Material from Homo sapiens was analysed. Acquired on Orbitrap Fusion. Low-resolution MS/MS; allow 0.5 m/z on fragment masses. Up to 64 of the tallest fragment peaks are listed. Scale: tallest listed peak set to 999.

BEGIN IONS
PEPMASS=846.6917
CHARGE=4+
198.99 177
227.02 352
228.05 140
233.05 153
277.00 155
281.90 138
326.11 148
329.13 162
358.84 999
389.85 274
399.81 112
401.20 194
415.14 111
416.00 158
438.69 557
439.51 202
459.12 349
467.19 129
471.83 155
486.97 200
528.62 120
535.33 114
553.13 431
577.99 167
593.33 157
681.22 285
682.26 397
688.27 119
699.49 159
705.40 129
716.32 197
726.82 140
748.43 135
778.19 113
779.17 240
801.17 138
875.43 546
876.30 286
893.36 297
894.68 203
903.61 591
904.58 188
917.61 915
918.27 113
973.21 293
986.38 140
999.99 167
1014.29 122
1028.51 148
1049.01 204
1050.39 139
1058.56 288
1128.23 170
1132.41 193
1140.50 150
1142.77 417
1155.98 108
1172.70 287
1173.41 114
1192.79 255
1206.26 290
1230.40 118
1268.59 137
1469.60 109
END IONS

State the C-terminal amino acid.
Arginine, written R.

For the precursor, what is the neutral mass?
Multiplying (m/z − 1.00728) by 4 gives a neutral mass of 3382.738 Da.

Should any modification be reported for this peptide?
Yes, the peptide carries a TMT 6/10/11-plex tag on the N-terminus and phosphorylation on S27.

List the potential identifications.
(+229.16)-VSHYIINSSGPRPPVPPSPAQPPPGVS(+79.97)PSR
Match probability: 0.85
Also possible: (+229.16)-VSHYIINSSGPRPPVPPSPAQPPPGVSPS(+79.97)R - 0.15

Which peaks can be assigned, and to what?
mz,ion
277.00,b3(2+)
329.13,b1
358.84,y3 or b4(2+)
415.14,b5(2+)
416.00,b2
438.69,y8(2+)
471.83,b6(2+)
528.62,b7(2+)
553.13,b3
681.22,y7-H3PO4
682.26,y6
688.27,a4
716.32,b4
726.82,y15-H3PO4(2+)
778.19,y8-H3PO4
779.17,y7
875.43,y9-H3PO4
917.61,b15(2+)
973.21,y9
1028.51,y21-H3PO4(2+) or a7
1049.01,y20(2+) or b18-H2O(2+)
1058.56,b18(2+)
1172.70,y24-H3PO4(2+) or y11
1206.26,b21(2+)
1230.40,b9

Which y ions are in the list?
y6, y7, y8 and y9.

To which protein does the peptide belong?
Adapter molecule crk (CRK, P46108), residues 57 to 86.

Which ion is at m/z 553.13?
It is b3 at m/z 553.13: the first 3 residues (VSH), charge 1+.

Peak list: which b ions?
b1, b2, b3, b4, b5, b6, b7, b9, b15, b18 and b21.